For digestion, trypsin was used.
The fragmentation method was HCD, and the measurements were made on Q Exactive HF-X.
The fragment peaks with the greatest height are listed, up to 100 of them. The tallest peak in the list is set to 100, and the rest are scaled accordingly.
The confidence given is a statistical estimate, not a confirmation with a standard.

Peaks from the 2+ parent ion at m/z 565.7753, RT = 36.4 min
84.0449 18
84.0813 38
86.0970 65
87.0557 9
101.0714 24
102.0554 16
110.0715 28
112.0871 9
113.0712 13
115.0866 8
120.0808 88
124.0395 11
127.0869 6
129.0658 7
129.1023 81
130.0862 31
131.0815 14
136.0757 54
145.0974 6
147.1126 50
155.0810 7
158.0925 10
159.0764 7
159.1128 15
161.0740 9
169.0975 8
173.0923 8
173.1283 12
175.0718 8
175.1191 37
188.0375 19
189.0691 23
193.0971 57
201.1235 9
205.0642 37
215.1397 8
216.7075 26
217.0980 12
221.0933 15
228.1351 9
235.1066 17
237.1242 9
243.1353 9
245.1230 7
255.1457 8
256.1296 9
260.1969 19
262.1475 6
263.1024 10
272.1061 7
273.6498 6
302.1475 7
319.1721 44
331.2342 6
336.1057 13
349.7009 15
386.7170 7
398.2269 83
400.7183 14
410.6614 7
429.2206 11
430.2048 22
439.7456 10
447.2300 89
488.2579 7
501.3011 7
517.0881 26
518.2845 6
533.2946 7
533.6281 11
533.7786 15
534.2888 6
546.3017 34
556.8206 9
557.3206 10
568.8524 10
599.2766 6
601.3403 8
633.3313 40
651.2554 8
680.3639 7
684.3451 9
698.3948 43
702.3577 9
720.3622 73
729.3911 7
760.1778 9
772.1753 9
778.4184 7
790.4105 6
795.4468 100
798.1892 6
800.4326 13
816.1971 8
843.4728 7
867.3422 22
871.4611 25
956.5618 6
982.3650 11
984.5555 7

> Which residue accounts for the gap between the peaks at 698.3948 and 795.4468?
The peaks are 97.0520 apart, matching proline (P) with residue mass 97.0528.

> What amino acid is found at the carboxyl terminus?
Arginine, i.e. R.

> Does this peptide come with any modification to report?
Yes (oxidation on M2).

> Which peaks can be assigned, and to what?
175.1191 y1; 488.2579 y4; 601.3403 y5; 698.3948 y6; 349.7009 y6++; 795.4468 y7; 398.2269 y7++; 205.0642 b2; 336.1057 b3; 158.0925 y1-NH3; 778.4184 y7-NH3; 272.1061 b3-CH4SO; 533.7786 prec-CH4SO++; 84.0449 immonium Q-NH3; 86.0970 immonium L/I; 87.0557 immonium N; 101.0714 immonium Q; 112.0871 immonium R-NH3

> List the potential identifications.
- GM(ox)MPPLNAQR | good, 90%
- GMM(ox)PPLNAQR | speculative, 10%
Same sequence; the site is what is uncertain.
Apparently also in the isolation window: ERSGVSLAALK [z=2] - 147.1126 y1; 260.1969 y2; 331.2342 y3; 430.2048 b4; 729.3911 b7; 871.4611 b9